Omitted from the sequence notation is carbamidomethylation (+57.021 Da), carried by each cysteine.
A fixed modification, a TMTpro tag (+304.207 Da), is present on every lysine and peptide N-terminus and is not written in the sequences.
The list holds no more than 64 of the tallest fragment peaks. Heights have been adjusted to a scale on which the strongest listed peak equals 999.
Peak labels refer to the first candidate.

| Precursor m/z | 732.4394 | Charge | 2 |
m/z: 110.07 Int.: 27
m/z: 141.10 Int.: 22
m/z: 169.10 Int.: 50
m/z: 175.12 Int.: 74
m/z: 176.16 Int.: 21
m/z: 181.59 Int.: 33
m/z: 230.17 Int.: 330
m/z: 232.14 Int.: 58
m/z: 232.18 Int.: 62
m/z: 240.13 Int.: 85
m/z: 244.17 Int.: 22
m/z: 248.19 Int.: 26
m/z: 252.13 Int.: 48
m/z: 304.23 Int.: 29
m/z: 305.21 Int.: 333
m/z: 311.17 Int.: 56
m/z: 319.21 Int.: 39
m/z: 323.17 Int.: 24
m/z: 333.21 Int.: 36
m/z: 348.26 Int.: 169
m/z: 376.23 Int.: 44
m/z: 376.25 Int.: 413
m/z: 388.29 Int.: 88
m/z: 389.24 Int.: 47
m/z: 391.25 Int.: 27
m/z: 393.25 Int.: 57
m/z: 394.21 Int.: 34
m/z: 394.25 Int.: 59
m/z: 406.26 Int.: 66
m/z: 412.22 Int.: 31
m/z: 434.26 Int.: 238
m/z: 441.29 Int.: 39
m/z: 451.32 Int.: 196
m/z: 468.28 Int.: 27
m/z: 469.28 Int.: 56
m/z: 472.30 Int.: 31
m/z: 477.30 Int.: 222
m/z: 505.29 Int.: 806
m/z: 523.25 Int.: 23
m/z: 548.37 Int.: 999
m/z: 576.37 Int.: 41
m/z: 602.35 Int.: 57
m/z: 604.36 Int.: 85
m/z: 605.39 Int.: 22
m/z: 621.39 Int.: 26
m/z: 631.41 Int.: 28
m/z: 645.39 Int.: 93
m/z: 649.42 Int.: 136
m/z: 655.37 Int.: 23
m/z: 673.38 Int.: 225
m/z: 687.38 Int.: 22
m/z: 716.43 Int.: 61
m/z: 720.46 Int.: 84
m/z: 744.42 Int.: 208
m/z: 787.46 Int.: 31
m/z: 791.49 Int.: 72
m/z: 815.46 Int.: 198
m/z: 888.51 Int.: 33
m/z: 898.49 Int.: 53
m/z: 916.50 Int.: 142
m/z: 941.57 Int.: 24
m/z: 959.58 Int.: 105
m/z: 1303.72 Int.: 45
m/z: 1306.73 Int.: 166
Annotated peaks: {"451.32": "y1 +K", "548.37": "y2 +P", "649.42": "y3 +T", "720.46": "y4 +A", "791.49": "y5 +A", "959.58": "y7 +PA", "376.25": "b1 +A", "505.29": "b2 +E", "602.35": "b3 +P", "673.38": "b4 +A", "744.42": "b5 +A", "815.46": "b6 +A", "916.50": "b7 +T", "631.41": "y3-H2O", "941.57": "y7-H2O", "655.37": "b4-H2O", "898.49": "b7-H2O", "348.26": "a1", "477.30": "a2", "645.39": "a4", "716.43": "a5", "787.46": "a6", "888.51": "a7", "141.10": "int. PA-CO", "169.10": "int. PA", "240.13": "int. PAA", "311.17": "int. PAAA", "412.22": "int. PAAAT", "305.21": "whole tag"}
Match: AEPAAATPK
Est. probability: 99%
Modified residues: only the fixed ones | Precursor error: +0.1 ppm | Matched intensity: 71% | Cleavages seen: 8 of 8 | Source protein: SAYSvFN domain-containing protein 1 (Saysd1, Q8K190) | Position in protein: 35-43 | Species: Mus musculus

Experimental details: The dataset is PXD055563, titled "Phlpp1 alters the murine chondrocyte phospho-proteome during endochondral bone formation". Species of origin: Mus musculus. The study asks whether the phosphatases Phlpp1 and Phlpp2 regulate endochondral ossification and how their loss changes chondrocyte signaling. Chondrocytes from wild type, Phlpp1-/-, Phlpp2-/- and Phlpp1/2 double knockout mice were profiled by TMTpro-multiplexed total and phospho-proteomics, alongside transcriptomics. Recorded for this sample: material: chondrocytes; extract: total protein (unenriched); fraction: 01. Protease: trypsin. The mass spectrometer was Orbitrap Fusion Lumos.